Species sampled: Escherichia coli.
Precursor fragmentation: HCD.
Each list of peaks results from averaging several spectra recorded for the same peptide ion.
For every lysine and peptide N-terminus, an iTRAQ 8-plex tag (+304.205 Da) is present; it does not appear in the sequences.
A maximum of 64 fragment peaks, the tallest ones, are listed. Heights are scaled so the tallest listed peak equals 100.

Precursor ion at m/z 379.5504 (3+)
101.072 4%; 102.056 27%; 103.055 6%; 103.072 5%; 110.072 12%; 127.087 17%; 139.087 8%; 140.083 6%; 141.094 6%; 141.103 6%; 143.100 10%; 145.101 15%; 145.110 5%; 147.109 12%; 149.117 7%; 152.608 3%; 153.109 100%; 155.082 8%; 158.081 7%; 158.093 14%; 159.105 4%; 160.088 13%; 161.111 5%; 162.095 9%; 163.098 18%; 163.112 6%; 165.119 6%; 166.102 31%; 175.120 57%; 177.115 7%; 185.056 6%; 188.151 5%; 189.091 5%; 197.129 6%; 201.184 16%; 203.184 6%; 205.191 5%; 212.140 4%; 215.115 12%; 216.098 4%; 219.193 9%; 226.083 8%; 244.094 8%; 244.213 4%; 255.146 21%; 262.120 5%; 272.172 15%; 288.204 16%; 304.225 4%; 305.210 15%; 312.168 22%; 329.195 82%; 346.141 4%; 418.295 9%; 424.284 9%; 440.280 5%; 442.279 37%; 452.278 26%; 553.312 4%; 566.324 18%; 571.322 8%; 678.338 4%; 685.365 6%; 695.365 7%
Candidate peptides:
- FNELGPR (prob. 99%)
Modified residues: only the fixed ones | Calculated monoisotopic mass: 1135.6293 Da | Backbone bonds with an ion: 6 of 6 | Protein's organism: Escherichia coli
Explained peaks: 102.056 (imm. E), 158.093 (y1-NH3), 175.120 (y1), 255.146 (y2-NH3), 272.172 (y2), 305.210 (whole tag), 312.168 (y3-NH3), 329.195 (y3), 424.284 (a1), 442.279 (y4), 452.278 (b1), 553.312 (y5-H2O), 566.324 (b2), 571.322 (y5), 678.338 (b3-NH3), 685.365 (y6), 695.365 (b3)